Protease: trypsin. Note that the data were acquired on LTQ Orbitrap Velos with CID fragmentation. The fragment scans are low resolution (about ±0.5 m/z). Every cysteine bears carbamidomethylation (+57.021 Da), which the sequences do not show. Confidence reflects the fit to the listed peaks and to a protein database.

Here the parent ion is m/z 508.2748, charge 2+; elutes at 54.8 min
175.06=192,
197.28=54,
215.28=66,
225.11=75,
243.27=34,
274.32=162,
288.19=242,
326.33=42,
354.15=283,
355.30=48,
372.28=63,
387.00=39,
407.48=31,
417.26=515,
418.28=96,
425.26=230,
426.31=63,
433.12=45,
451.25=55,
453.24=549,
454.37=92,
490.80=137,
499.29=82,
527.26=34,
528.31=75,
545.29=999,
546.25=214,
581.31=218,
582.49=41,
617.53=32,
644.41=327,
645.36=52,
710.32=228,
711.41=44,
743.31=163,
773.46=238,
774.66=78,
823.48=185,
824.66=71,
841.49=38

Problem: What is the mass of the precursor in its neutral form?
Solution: Applying (m/z − 1.00728) × 2 yields 1014.535 Da.

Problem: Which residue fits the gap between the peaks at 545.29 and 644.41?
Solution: The gap amounts to 99.12; the matching residue is valine (V) at residue mass 99.07.

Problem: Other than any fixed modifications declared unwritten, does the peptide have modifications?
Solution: Nope.

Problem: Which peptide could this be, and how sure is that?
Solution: ELEVQEIR [very high]

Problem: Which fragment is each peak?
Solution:
y4 545.29
b4-H2O 453.24
y3 417.26
y5 644.41
b3-H2O 354.15
y2 288.19
y6 773.46
b6-H2O 710.32
b5-H2O 581.31
y4 isotope 546.25
y1 175.06
b7-H2O 823.48
y3 isotope 418.28
b4-H2O isotope 454.37
precursor-H2O++ 499.29
y6 isotope 774.66
b2-H2O 225.11
y4-NH3 528.31
b7-H2O isotope 824.66
a2 215.28
b3 372.28
y5 isotope 645.36
b3-H2O isotope 355.30
b5-H2O isotope 582.49
b7 841.49
y4-H2O 527.26
b2 243.27

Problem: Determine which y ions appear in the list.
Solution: y1, y2, y3, y4, y5 and y6.